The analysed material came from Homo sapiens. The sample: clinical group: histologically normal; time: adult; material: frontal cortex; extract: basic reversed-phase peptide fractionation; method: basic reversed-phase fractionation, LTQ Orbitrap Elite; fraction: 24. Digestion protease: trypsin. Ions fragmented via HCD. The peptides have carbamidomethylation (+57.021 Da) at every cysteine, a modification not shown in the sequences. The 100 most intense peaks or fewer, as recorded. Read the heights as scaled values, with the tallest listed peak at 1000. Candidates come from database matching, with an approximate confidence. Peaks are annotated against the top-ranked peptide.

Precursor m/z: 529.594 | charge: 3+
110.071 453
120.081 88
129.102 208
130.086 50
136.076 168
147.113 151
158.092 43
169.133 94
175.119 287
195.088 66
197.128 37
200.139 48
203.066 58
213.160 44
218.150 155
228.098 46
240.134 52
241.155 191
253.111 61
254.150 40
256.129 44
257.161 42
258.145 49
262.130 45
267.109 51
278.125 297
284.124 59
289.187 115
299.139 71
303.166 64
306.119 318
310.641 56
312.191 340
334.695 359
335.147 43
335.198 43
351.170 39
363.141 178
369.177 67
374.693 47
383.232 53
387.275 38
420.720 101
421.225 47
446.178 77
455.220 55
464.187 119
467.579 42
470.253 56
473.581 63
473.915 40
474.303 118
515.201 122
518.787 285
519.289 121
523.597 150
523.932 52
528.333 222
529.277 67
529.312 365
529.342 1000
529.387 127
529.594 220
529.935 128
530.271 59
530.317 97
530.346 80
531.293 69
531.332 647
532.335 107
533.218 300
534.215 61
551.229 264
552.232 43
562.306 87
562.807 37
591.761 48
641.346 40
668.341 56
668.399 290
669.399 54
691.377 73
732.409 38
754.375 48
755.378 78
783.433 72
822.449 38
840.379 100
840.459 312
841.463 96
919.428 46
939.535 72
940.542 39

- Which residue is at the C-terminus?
  R, arginine.

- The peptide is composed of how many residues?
  Peptide length = 16 residues.

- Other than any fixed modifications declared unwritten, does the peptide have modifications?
  Yes. To report: cyclisation to pyroglutamate on the N-terminus.

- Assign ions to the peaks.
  [(110.071, "immonium H"), (158.092, "y1-NH3"), (169.133, "internal-PV-CO"), (175.119, "y1"), (195.088, "internal-GH"), (197.128, "internal-PV"), (213.160, "internal-LV"), (240.134, "internal-GSL-H2O"), (254.150, "internal-PVG"), (257.161, "y2-NH3"), (258.145, "internal-GSL"), (267.109, "b6-H2O++"), (278.125, "a3"), (306.119, "b3"), (334.695, "y6++"), (335.147, "a4"), (335.198, "y6++ M+1"), (363.141, "b4"), (369.177, "internal-PVGD"), (387.275, "y3"), (420.720, "y8++"), (421.225, "y8++ M+1"), (446.178, "b5-H2O"), (464.187, "b5"), (470.253, "y9++"), (474.303, "y4"), (518.787, "y10++"), (519.289, "y10++ M+1"), (523.597, "precursor-H2O+++"), (523.932, "precursor-H2O+++ M+1"), (529.594, "precursor+++"), (531.332, "y5"), (532.335, "y5 M+1"), (533.218, "b6-H2O"), (551.229, "b6"), (552.232, "b6 M+1"), (562.306, "y11++"), (562.807, "y11++ M+1")]

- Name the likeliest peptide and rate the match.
  (-17.03)-QGHGTSPVGDHGSLVR
Posterior probability: 99%